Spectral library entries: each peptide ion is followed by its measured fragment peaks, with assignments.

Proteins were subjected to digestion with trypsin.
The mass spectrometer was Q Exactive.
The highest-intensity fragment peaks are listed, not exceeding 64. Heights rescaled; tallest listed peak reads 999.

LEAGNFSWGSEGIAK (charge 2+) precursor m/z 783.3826
120.081	372	immonium F
129.066	115	int AG
129.102	589	y1-H2O
130.087	117	y1-NH3
136.076	153	?
147.113	202	y1
155.082	152	?
159.076	115	?
159.092	177	immonium W
169.098	93	?
169.134	242	?
172.071	132	int GN
175.119	151	?
183.077	101	?
183.113	153	?
185.092	93	?
185.165	140	?
187.108	99	?
197.129	237	?
200.139	124	y2-H2O
201.123	164	y2-NH3
213.086	132	?
213.160	173	?
215.103	245	?
215.139	999	a2
217.080	112	int SE
218.150	436	y2
226.083	94	?
226.120	123	?
229.119	132	?
230.077	110	?
240.135	96	?
243.108	259	int AGN
243.134	942	b2
244.091	133	?
249.091	111	?
274.117	93	int SW
295.130	145	?
314.171	110	b3
331.126	121	int GSEG
362.182	92	?
369.179	114	?
388.255	439	y4
390.176	102	int AGNF
416.215	116	?
440.214	134	?
460.185	91	int WGSE
468.208	172	b5-NH3
474.198	183	?
501.209	99	?
517.298	138	y5
586.221	99	?
602.270	93	?
604.332	200	y6
661.352	726	y7
760.434	198	?
847.431	441	y8
875.458	155	?
934.462	561	y9
988.542	166	?
1081.534	181	y10
1184.662	197	?
1252.592	112	y12
1323.629	126	y13
Confidence: high

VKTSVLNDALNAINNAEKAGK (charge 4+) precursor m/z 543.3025
120.081	432	?
129.102	999	y1-H2O
130.087	65	y1-NH3
131.082	93	?
136.076	83	?
141.066	70	?
147.113	107	y1
157.133	206	?
158.092	137	?
159.076	79	?
173.129	113	?
175.119	107	?
183.077	97	?
183.113	72	?
183.149	112	?
185.129	116	?
186.087	171	?
187.107	82	y2-NH3
189.087	68	?
199.108	63	?
201.088	77	?
201.123	124	?
203.103	284	?
204.134	116	y2
207.113	101	?
211.144	69	b2-NH3
215.139	115	?
221.128	112	?
226.119	160	?
226.155	88	?
228.134	219	?
228.170	72	b2
229.118	76	?
229.155	435	?
230.077	98	?
230.154	76	?
235.108	67	?
240.134	91	?
244.130	78	?
254.116	80	?
254.146	73	?
270.145	76	?
275.171	129	y3
277.119	82	?
298.140	77	?
299.173	209	?
301.115	101	?
318.144	72	?
403.268	85	y4
487.286	276	?
513.270	78	?
532.312	70	y5
565.302	76	y11^2+
603.348	85	y6
717.390	88	y7
762.461	67	?
787.436	117	?
814.407	90	y8-NH3
831.431	267	y8
836.971	124	?
857.465	67	b8
877.475	110	?
944.519	93	y9
1024.548	110	?
Confidence: high

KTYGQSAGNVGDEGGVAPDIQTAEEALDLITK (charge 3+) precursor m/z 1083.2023
127.039	330	?
129.102	341	y1-H2O
136.076	85	immonium Y
147.113	116	y1
169.049	195	?
185.092	130	int PD-CO
186.124	84	?
187.059	258	?
201.123	92	?
205.071	170	?
213.087	999	int PD
214.116	98	?
229.071	138	?
230.150	122	b2
242.149	97	int IQ
247.081	121	?
248.160	442	y2
284.124	305	int APD
297.156	93	?
298.177	172	?
302.099	92	int GDE
326.172	346	int PDI
330.131	101	int AEE
343.198	122	int IQT
361.244	222	y3
369.214	173	?
397.208	117	int APDI
412.183	88	?
429.204	114	?
454.229	397	int PDIQ
474.328	296	y4
525.269	101	?
537.269	124	?
555.281	84	int PDIQT
578.295	120	b5
589.357	221	y5
608.304	97	?
626.316	108	int PDIQTA
665.327	93	b6
702.312	87	b15-H2O^2+
702.439	163	y6
702.810	98	b15-NH3^2+
711.314	116	b15^2+
730.323	109	?
736.363	160	b7
755.351	84	?
773.479	243	y7
843.408	108	?
902.524	204	y8
907.426	205	b9
955.438	136	?
1006.492	276	b10
1031.562	269	y9
1102.598	260	y10
1178.547	136	b12
1179.533	87	?
1183.549	124	?
1203.647	367	y11
1314.676	135	y12-NH3
1331.707	158	y12
1421.633	139	b15
1520.708	100	b16
1591.739	199	b17
1656.870	293	y15
Confidence: high

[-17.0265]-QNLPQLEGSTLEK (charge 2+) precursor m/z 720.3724
120.081	189	?
127.039	70	?
129.102	307	y1-H2O
130.086	104	y1-NH3
136.076	253	?
143.118	66	?
147.113	164	y1
155.081	61	?
157.133	96	?
169.097	63	?
171.113	77	?
183.149	73	?
185.128	62	?
186.123	153	?
197.129	82	?
198.124	142	?
201.123	139	?
211.144	87	?
213.087	133	?
215.139	97	?
221.076	140	?
223.108	69	?
226.083	76	b2
226.119	999	?
229.118	96	?
240.135	72	?
243.133	87	?
249.124	93	?
251.102	84	?
256.093	74	?
258.145	181	y2-H2O
261.156	73	?
270.109	100	?
276.156	135	y2
277.119	91	?
300.155	61	int LEG
311.172	75	a3
312.154	127	?
315.167	71	?
318.145	78	?
339.204	205	int LPQ
341.186	98	?
369.177	74	?
389.240	109	y3
452.214	62	?
468.246	134	int PQLE
470.223	67	?
490.289	105	y4
542.780	94	y10-NH3^2+
546.258	68	?
551.294	140	y10^2+
572.353	141	?
577.322	65	y5
634.341	392	y6
744.401	133	?
745.384	132	?
750.414	91	?
763.384	308	y7
857.484	140	?
876.467	384	y8
956.558	105	?
987.499	122	y9-NH3
1004.522	85	y9
1101.579	116	y10
Confidence: fairly high
Other possibilities: [-17.0265]-QNLPQLEGSTIEK [very low]

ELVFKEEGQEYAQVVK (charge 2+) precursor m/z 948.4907
120.081	281	immonium F
129.102	881	y1-H2O
130.086	143	y1-NH3
136.076	514	immonium Y
147.113	248	y1
156.077	508	?
157.134	110	?
175.119	80	?
185.129	66	?
185.165	95	?
186.088	74	int GQ
197.129	173	?
200.103	113	int AQ
213.087	81	?
215.139	676	a2
216.321	87	?
225.123	197	b2-H2O
227.115	109	?
240.134	70	?
243.134	999	b2
246.181	257	y2
276.170	418	int FK
293.113	64	int EY
296.196	81	?
297.121	69	int EGQ-H2O
299.172	76	int AQV
315.130	85	int EGQ
324.161	373	?
326.172	91	?
342.203	329	b3
345.253	131	y3
363.162	91	?
387.199	74	?
405.213	66	int FKE
426.160	64	?
473.308	120	y4
528.252	86	?
544.345	149	y5
555.196	65	?
585.749	76	?
613.344	72	?
639.290	64	?
704.364	84	y12^2+
707.411	126	y6
728.399	95	b6-H2O
746.415	77	b6
778.391	76	?
836.452	69	y7
857.472	84	?
935.387	69	?
972.515	87	?
1021.534	159	y9
1127.583	84	?
1150.579	121	y10
1170.488	126	?
1171.522	78	?
1189.571	68	b10
1206.620	73	?
1261.609	71	y11-H2O
1263.638	118	?
1279.618	190	y11
1354.617	73	?
1407.711	90	y12
1554.768	82	y13
Confidence: high